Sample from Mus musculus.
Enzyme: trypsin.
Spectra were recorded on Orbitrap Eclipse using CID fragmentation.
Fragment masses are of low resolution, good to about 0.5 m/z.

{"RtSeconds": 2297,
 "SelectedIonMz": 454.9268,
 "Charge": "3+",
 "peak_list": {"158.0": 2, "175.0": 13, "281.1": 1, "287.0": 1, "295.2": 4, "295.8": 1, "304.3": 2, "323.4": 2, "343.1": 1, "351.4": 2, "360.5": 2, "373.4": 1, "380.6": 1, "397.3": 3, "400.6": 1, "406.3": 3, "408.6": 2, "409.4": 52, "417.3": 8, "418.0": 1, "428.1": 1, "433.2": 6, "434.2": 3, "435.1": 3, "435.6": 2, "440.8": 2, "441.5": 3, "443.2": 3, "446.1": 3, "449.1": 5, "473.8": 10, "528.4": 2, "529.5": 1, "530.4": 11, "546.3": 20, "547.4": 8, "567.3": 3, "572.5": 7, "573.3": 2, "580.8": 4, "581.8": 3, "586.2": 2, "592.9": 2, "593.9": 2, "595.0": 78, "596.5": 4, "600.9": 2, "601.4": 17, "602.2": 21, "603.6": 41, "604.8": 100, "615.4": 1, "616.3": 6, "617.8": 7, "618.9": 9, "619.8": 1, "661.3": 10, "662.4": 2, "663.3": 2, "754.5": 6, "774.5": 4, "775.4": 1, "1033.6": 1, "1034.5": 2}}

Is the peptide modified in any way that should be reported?
Yes, the peptide is modified: a TMTpro tag on the N-terminus.

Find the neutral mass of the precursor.
1361.759 Da; that is (m/z − 1.00728) times 3.

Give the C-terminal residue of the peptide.
Arginine (R).

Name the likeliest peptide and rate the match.
[TMTpro]-QRIDELER - almost certain

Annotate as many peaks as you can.
175.0 -> y(1), 417.3 -> y(3), 546.3 -> y(4), 661.3 -> y(5), 774.5 -> y(6), 433.2 -> b(1), 295.2 -> b(2)^2, 409.4 -> b(4)^2, 473.8 -> b(5)^2, 530.4 -> b(6)^2, 595.0 -> b(7)^2, 547.4 -> y(4)+i, 662.4 -> y(5)+i, 775.4 -> y(6)+i